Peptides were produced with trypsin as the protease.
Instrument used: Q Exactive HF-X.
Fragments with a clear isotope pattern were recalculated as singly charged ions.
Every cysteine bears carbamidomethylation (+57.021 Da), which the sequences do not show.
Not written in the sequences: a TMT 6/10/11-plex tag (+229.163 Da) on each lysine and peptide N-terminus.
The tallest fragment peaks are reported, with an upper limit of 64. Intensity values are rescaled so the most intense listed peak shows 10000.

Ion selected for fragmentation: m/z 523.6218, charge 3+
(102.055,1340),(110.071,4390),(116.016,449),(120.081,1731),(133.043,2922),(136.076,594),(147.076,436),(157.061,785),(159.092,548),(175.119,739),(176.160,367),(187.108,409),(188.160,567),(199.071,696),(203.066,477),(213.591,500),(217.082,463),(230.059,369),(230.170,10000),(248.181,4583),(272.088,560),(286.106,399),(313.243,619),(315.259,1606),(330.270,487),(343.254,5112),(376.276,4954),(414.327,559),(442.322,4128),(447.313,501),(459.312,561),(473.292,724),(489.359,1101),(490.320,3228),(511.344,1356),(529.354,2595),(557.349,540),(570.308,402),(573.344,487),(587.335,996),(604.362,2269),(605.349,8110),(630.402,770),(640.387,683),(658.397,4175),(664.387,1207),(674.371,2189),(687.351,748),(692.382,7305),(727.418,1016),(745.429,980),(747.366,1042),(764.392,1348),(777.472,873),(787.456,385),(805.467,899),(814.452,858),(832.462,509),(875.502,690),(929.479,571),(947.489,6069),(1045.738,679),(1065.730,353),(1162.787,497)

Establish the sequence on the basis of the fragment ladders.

Precursor: m/z 523.6218; charge: 3+; neutral mass: 1567.844 Da.

y ladder (C-terminus first), start = water + proton (19.018):
y1 376.276: +357.258 = K(+229.16)
y3 604.362: +228.086 = maybe M + P, or N + N; order not shown
y4 764.392: +160.030 = C(+57.02)
Intact peptide (MH+) less the final y ion: 804.46 = a gap (residues unknown)

b ladder from the N-terminus, baseline proton = 1.007:
b1 343.254: +342.247 = L/I with the terminal +229.16
b2 490.320: +147.066 = F
b3 605.349: +115.029 = D
b4 692.382: +87.033 = S
b5 805.467: +113.085 = L/I

Together the steps give LFDSLC{228.086}K, with each open stretch written as its mass. L is written for L/I.

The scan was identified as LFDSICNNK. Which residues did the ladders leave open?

228.086 Da is NN, whose residues add up to 228.086.
Whole peptide: calculated 1567.843 Da, measured 1567.844.

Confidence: confident
Assignments: 120.08 = Imm-F | 133.04 = Imm-C(cam) | 203.07 = int(DS) | 230.17 = intact tag | 315.26 = a1 | 343.25 = b1 | 376.28 = y1 | 473.29 = y2-NH3 | 490.32 = b2 | 587.34 = b3-H2O | 604.36 = y3 | 605.35 = b3 | 664.39 = a4 | 674.37 = b4-H2O | 692.38 = b4 | 747.37 = y4-NH3 | 764.39 = y4 | 777.47 = a5 | 787.46 = b5-H2O | 805.47 = b5 | 947.49 = b6-H2O